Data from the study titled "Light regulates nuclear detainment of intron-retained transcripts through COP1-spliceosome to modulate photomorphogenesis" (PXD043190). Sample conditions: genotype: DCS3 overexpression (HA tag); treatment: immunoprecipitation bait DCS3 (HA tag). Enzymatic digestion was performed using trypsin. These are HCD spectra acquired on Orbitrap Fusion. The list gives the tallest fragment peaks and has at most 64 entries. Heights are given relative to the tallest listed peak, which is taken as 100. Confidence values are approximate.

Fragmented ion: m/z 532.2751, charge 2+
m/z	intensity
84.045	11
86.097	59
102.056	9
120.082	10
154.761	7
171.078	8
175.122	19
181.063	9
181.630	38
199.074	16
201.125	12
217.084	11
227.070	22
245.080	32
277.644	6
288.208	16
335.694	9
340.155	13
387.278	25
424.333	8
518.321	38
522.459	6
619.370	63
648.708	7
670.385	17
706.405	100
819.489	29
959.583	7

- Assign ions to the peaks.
  - 175.122: y1
- 288.208: y2
- 387.278: y3
- 518.321: y4
- 619.370: y5
- 706.405: y6
- 819.489: y7
- 245.080: b2
- 227.070: b2-H2O
- 340.155: b3-H2O
- 102.056: a1
- 217.084: a2
- 201.125: int(LS)
- 84.045: imm(E-H2O)
- 86.097: imm(L/I)

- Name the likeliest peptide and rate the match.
  #1 EDLSTMVIR (confidence 0.99)

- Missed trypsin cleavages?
  No, none.

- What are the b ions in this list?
  b2.